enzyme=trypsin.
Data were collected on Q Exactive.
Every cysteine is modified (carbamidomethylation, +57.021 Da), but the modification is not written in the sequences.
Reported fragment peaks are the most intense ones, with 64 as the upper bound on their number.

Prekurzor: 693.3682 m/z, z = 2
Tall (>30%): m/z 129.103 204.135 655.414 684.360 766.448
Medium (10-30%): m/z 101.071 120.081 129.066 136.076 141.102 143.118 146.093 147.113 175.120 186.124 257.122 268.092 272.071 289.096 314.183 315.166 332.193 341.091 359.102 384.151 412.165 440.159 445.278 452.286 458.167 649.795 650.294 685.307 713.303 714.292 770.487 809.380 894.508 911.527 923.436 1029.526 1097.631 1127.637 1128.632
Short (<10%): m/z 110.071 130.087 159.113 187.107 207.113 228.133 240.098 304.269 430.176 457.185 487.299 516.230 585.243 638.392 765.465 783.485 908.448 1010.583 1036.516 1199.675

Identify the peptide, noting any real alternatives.
1) QCSVQQPLLQGK 99%

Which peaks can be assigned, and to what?
101.071 a1 | 129.103 y1-H2O | 130.087 y1-NH3 | 147.113 y1 | 186.124 y2-H2O | 187.107 y2-NH3 | 204.135 y2 | 228.133 VQ internal | 272.071 b2-NH3 | 289.096 b2 | 314.183 y3-H2O | 315.166 y3-NH3 | 332.193 y3 | 359.102 b3-NH3 | 445.278 y4 | 452.286 QPLL internal | 457.185 b4-H2O | 458.167 b4-NH3 | 585.243 b5-H2O | 638.392 y6-NH3 | 655.414 y6 | 684.360 precursor-H2O 2+ | 713.303 b6-H2O | 714.292 b6-NH3 | 766.448 y7-NH3 | 894.508 y8-NH3 | 911.527 y8 | 923.436 b8-H2O | 1036.516 b9-H2O | 1097.631 y10

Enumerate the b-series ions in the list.
b2.

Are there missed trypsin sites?
Count: 0.

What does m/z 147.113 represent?
m/z: 147.113 | Ion: y1 | Description: the last residue (K), charge 1+

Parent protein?
subtilisin (TGGT1_204050, S7UVC6), residues 521 to 532.